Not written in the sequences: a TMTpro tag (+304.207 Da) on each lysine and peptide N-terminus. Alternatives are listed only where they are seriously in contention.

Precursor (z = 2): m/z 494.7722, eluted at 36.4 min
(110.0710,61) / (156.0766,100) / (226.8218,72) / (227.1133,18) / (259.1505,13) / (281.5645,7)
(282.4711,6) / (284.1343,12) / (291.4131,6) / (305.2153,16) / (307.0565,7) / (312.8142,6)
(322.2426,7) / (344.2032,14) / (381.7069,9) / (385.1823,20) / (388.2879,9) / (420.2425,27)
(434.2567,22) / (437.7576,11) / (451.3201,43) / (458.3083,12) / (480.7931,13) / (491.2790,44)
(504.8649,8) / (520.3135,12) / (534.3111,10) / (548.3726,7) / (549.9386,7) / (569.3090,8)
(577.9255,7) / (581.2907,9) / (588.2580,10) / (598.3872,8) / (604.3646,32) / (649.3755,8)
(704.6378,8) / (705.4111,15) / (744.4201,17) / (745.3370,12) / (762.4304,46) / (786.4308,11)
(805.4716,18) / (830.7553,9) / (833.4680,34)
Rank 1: DALTGAH, probability 0.99
Mods: only the fixed ones
Molecular formula: C36[13C]7H70N10[15N]2O14
Theoretical neutral mass: 987.5310 Da
Error: -1.2 ppm
Intensity explained: 55%
Cleavages seen: 6 of 6
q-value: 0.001
Protein match: diguanylate cyclase (Bd0742, Q6MPU8)
Position in protein: 160-166
Species: Bdellovibrio bacteriovorus
Termini: one end was not made by the enzyme
Peak annotations:
110.0710 → imm(H)
156.0766 → y1
227.1133 → y2
284.1343 → y3
305.2153 → whole tag
385.1823 → y4
420.2425 → b1
491.2790 → b2
569.3090 → y6
604.3646 → b3
705.4111 → b4
744.4201 → b5-H2O
762.4304 → b5
805.4716 → a6
833.4680 → b6

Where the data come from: The proteins had been digested by trypsin. The mass spectrometer was Orbitrap Fusion Lumos.